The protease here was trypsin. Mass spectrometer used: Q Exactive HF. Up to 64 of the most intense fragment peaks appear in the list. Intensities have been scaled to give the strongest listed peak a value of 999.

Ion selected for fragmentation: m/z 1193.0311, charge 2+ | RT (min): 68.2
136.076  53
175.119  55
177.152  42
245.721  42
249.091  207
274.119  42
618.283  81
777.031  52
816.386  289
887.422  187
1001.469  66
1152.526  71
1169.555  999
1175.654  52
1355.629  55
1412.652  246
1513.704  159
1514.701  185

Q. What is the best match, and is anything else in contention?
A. M[+15.9949]TAYFNQTGWPANAPTGEQER (very strong, 99%)

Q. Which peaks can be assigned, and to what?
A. 175.119 y1 +R; 618.283 y5; 816.386 y7 +PT; 887.422 y8 +A; 1001.469 y9 +N; 1169.555 y11 +PA; 1355.629 y12 +W; 1412.652 y13 +G; 1513.704 y14 +T; 249.091 b2 +M[+15.9949]T; 1152.526 y11-17; 136.076 imm. Y; 1514.701 y14 isotope

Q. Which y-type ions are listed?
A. y1, y5, y7, y8, y9, y11, y12, y13 and y14.

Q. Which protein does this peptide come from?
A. Protein cbbY (KK1_031775, A0A151RVP1), residues 136 to 156.

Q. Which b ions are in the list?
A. b2.